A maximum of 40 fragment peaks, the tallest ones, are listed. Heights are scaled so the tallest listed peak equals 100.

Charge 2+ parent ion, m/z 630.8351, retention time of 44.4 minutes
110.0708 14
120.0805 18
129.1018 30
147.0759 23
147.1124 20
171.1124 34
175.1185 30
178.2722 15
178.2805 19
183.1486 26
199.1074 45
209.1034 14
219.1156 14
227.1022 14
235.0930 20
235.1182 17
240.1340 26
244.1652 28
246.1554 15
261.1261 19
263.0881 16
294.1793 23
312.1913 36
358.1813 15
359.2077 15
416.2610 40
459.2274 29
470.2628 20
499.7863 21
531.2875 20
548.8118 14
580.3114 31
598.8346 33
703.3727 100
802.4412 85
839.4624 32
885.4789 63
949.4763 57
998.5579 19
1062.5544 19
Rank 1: TPIM(ox)VATDVAAR
Confidence in the match: confident, 99%
Modified residues: oxidation on M4
Molecular formula: C53H93N15O18S
Monoisotopic mass: 1259.6544 Da
Precursor error: +1.0 ppm
Bonds covered: 9 of 11
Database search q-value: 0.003
Residues whose order the peaks leave open: A6-T7, V9-A10
Labelled peaks:
ion	m/z
y1 +R	175.1185
y2 +A	246.1554
y4 +VA	416.2610
y5 +D	531.2875
y7 +AT	703.3727
y8 +V	802.4412
y9 +M(ox)	949.4763
y10 +I	1062.5544
y11 2+ +P	580.3114
b2 +TP	199.1074
b3 +I	312.1913
b4 +M(ox)	459.2274
y9-CH4SO	885.4789
y10-CH4SO	998.5579
b3-H2O	294.1793
a2	171.1124
parent-CH4SO 2+	598.8346
IM(ox) internal	261.1261
PIM(ox) internal	358.1813

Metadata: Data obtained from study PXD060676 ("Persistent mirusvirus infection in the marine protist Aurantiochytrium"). The study asks whether two mirusvirus-like genomic elements in the marine protist Aurantiochytrium limacinum, an episome (AurliV-1) and a chromosomal integrant (AurliV-2), are expressed and produce virions. Proteomes of cells grown in standard medium and under starvation were compared by label-free DDA and DIA LC-MS/MS to detect and quantify viral proteins. Recorded for this sample: organism: Aurantiochytrium limacinum; strain: ATCC MYA-1381. Digestion was done with trypsin. For these measurements the instrument was Orbitrap Fusion Lumos and fragmentation was done by HCD.